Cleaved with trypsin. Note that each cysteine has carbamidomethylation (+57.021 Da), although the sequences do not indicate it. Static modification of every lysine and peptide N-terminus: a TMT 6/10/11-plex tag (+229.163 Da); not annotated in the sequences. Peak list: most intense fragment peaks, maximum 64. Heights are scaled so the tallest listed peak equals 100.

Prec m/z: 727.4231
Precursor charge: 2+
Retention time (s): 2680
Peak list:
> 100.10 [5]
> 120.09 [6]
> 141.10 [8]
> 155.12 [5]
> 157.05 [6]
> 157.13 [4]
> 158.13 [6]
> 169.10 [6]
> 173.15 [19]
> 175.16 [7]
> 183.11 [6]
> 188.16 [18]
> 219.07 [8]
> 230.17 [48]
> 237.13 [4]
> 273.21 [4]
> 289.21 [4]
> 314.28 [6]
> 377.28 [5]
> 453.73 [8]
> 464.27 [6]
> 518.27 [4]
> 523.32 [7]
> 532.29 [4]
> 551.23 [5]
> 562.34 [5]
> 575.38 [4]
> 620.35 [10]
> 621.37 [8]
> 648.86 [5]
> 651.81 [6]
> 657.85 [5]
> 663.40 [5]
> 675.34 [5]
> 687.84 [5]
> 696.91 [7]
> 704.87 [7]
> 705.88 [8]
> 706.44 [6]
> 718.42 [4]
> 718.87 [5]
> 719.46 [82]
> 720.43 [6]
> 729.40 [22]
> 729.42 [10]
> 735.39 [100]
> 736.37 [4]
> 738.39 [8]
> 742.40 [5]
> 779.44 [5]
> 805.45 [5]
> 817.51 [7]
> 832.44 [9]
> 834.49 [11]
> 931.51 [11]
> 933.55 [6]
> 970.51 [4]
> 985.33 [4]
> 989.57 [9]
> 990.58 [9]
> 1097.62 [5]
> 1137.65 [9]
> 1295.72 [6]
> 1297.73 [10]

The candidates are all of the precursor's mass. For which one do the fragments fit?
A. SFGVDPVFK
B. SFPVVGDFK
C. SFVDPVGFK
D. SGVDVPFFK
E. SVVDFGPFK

SFGVDPVFK, choice A.

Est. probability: 99%
Peak assignments:
whole tag 230.17
a1 289.21
b2 464.27
b4 620.35
parent-H2O++ 718.42
y4 719.46
b5 735.39
b6 832.44
y5 834.49
b7 931.51
y6 933.55
y7 990.58
y8 1137.65